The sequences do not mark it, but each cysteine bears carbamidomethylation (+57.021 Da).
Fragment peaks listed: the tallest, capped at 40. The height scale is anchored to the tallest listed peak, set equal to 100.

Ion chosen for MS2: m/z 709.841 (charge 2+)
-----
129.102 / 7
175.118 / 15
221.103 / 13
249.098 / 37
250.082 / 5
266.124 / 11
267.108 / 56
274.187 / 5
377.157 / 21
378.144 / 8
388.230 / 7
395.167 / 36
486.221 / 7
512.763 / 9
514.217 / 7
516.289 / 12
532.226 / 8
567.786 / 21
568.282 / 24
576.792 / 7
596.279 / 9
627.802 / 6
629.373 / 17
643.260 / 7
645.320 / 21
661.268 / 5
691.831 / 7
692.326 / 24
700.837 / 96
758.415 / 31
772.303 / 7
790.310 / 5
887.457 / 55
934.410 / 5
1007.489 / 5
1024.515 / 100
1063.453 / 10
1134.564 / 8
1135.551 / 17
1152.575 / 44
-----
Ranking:
1. EHQHEEIQNVR - 99%
Elemental formula: C58H91N21O21
Explained intensity: 88%
Bonds covered: 10 of 10
Taxon: Homo sapiens
Fragment matches:
1024.52  y8+
700.84  prec-H2O++
267.11  b2+
887.46  y7+
1152.58  y9+
249.10  b2-H2O+
395.17  b3+
758.42  y6+
568.28  y9-NH3++
377.16  b3-H2O+
567.79  y9-H2O++
645.32  y10++
629.37  y5+
1135.55  y9-NH3+
175.12  y1+
516.29  y4+
266.12  int HQ
512.76  y8++
1134.56  y9-H2O+
532.23  b4+
378.14  b3-NH3+
388.23  y3+
514.22  b4-H2O+
643.26  b5-H2O+
576.79  y9++
772.30  b6-H2O+
790.31  b6+
1007.49  y8-NH3+
661.27  b5+
274.19  y2+

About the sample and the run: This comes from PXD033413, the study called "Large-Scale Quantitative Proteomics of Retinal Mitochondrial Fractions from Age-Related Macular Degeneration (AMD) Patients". The sample was sourced from Homo sapiens. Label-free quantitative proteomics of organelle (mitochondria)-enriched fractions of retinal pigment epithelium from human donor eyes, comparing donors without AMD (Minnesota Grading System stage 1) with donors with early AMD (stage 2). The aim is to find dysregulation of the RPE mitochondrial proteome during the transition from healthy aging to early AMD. The sample: material: retinal pigment epithelium, organelle-enriched fraction; clinical group: early AMD (Minnesota Grading System stage 2). Digestion protease: trypsin. The mass spectrometer was Orbitrap Fusion Lumos.